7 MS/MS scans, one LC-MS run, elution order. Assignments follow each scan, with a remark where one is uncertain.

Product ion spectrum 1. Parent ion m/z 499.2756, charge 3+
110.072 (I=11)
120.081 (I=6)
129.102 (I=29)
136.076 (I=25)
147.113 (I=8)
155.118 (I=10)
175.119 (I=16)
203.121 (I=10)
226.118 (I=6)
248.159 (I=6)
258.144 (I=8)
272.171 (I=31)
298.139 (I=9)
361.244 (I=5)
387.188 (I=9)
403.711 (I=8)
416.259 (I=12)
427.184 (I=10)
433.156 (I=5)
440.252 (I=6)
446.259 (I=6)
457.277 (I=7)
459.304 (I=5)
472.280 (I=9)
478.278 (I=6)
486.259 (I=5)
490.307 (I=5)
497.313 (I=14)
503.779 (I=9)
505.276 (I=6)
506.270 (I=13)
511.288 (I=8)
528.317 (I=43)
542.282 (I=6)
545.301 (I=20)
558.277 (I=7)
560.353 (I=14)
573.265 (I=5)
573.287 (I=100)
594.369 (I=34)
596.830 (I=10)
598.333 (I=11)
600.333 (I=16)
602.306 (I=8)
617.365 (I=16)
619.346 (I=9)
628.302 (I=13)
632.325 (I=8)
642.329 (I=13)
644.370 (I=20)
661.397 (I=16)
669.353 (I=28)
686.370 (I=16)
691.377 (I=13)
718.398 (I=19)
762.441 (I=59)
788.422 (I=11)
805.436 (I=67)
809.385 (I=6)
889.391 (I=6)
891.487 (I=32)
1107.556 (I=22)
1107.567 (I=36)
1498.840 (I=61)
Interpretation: KLSQAYSTQQLTK (confidence 99%)
Modifications: none
Monoisotopic mass: 1494.8042 Da
Error: +0.5 ppm
Explained peaks: {"805.436": "y7", "528.317": "b5", "129.102": "y1-H2O", "136.076": "imm(Y)", "718.398": "y6", "600.333": "y5-NH3", "617.365": "y5", "691.377": "b6", "788.422": "y7-NH3", "472.280": "y4-NH3", "147.113": "y1", "511.288": "b5-NH3", "457.277": "b4", "440.252": "b4-NH3", "248.159": "y2", "361.244": "y3"}

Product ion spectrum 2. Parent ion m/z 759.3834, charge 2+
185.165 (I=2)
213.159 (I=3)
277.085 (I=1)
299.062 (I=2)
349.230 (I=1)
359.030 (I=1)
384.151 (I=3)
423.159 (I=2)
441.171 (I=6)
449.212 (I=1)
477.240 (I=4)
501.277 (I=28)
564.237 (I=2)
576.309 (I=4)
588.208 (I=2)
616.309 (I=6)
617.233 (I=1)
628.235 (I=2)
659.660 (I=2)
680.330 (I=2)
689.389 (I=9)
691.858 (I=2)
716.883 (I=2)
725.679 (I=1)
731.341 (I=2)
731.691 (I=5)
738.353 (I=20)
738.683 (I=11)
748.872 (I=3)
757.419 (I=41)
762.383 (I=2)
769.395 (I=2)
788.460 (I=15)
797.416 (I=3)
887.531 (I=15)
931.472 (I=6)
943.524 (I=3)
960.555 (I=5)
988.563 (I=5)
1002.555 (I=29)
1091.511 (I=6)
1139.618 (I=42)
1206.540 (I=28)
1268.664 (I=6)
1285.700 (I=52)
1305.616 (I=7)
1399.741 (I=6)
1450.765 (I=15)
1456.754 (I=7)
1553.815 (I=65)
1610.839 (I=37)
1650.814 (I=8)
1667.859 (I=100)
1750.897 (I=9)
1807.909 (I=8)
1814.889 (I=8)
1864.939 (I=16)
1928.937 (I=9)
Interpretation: VLVDC[+57.0215]TTLDPGTAR (confidence 90%)
Modifications: carbamidomethylation on C5
Monoisotopic mass: 1516.7555 Da
Error: -2.2 ppm
From protein: 3-hydroxyisobutyrate dehydrogenase (CHLRE_14g630859v5, A0A2K3CYQ5)
Explained peaks: {"501.277": "y5", "1206.540": "y11", "1305.616": "y12", "1091.511": "y10", "616.309": "y6", "213.159": "b2", "185.165": "a2"}

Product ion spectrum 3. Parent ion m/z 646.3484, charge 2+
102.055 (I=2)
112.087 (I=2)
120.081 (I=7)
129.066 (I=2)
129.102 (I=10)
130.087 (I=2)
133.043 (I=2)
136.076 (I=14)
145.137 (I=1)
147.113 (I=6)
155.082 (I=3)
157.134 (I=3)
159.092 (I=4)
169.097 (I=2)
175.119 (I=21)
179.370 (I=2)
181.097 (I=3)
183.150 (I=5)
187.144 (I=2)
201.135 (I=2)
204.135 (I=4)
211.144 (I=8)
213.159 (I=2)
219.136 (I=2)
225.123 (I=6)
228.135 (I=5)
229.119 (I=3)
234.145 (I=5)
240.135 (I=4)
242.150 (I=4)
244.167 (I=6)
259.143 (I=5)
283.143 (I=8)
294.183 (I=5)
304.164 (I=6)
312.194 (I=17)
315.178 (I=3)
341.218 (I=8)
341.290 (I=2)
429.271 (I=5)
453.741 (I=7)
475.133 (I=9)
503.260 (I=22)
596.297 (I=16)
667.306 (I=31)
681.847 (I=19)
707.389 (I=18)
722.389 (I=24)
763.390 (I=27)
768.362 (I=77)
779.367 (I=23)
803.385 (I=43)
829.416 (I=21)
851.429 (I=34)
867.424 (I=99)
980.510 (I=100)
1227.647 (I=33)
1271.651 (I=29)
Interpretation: TPIIVTGNDFSK (confidence 99%)
Modifications: none
Monoisotopic mass: 1290.6820 Da
Error: +0.2 ppm
From protein: Ribulose bisphosphate carboxylase/oxygenase activase, chloroplastic (CHLRE_17g718950v5, A0A2K3CQ57)
Explained peaks: {"980.510": "y9", "867.424": "y8", "768.362": "y7", "667.306": "y6", "312.194": "b3", "129.102": "y1-H2O", "211.144": "internal-PI", "120.081": "imm(F)", "147.113": "y1", "183.150": "internal-PI-CO", "294.183": "b3-H2O", "234.145": "y2", "181.097": "b2-H2O", "213.159": "internal-IV", "130.087": "y1-NH3"}

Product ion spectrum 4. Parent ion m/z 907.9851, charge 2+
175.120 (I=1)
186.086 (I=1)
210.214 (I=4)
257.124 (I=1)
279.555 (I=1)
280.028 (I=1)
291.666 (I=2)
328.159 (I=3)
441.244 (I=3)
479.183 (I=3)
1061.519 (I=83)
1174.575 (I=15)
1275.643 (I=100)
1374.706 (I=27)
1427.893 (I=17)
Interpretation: GQAALVTLGGATTEAGELR (confidence 90%)
Modifications: none
Monoisotopic mass: 1813.9534 Da
Error: +1.2 ppm
From protein: Uncharacterized protein (CHLRE_16g696000v5, A0A2K3CS95)
Explained peaks: {"1275.643": "y13", "1061.519": "y11", "1374.706": "y14", "328.159": "b4", "441.244": "b5", "175.120": "y1", "257.124": "b3", "186.086": "b2"}

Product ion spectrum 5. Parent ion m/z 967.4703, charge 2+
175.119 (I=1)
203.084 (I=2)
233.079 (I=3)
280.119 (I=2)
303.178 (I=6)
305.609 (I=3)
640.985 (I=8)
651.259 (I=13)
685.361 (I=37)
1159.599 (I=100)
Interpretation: MAIQDDTPTYLPGLDQR (confidence 90%)
Modifications: none
Monoisotopic mass: 1932.9251 Da
Error: +0.5 ppm
Explained peaks: {"1159.599": "y10", "685.361": "y6", "303.178": "y2", "203.084": "b2", "175.119": "y1"}

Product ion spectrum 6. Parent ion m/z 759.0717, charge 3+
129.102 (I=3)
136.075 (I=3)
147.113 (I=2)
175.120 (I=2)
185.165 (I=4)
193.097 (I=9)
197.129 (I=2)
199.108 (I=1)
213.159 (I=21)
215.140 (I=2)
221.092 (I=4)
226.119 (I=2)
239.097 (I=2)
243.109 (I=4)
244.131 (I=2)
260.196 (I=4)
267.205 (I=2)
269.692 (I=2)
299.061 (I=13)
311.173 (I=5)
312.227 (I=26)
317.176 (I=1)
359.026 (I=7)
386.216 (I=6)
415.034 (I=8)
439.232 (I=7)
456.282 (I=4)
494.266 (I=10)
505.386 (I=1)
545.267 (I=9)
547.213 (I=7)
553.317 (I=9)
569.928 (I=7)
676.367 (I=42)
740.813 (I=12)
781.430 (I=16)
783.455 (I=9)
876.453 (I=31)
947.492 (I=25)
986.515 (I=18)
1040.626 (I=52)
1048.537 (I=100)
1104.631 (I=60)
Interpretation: GYLDKVPVNQITAC[+57.0215]EDVILK (confidence 90%)
Modifications: carbamidomethylation on C14
Monoisotopic mass: 2274.1930 Da
Error: +0.1 ppm
From protein: ATP synthase subunit alpha (atpA, Q96550)
Explained peaks: {"1048.537": "y9", "676.367": "b6", "876.453": "y7", "947.492": "y8", "213.159": "internal-VI", "986.515": "b9", "193.097": "a2", "439.232": "internal-PVNQ", "311.173": "internal-PVN", "185.165": "internal-VI-CO", "260.196": "y2", "221.092": "b2", "456.282": "internal-LDKV", "243.109": "internal-NQ", "136.075": "imm(Y)", "129.102": "y1-H2O", "215.140": "internal-IT", "147.113": "y1", "197.129": "internal-VP", "244.131": "internal-DK"}

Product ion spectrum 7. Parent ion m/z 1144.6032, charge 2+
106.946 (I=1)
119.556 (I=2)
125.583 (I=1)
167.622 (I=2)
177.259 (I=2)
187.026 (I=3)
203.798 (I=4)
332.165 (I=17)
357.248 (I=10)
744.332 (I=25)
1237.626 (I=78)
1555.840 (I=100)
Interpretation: LAM[+15.9949]LAFAGFIGQAYTTGTTPLK (confidence 60%); else anything else (confidence 40%)
Explained peaks: {"1237.626": "y12", "332.165": "b3", "357.248": "y3"}

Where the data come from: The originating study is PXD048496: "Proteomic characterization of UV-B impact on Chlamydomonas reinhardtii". The sample originates from Chlamydomonas reinhardtii. Cells disrupted with glass beads; membrane-enriched pellet solubilized in SDS/Laemmli, stacked in NuPAGE gel, in-gel trypsin digestion; nanoLC-MS/MS on a C18 column with 120-min gradient, Q Exactive HF, label-free. enzyme=trypsin. Data acquired on Q Exactive HF.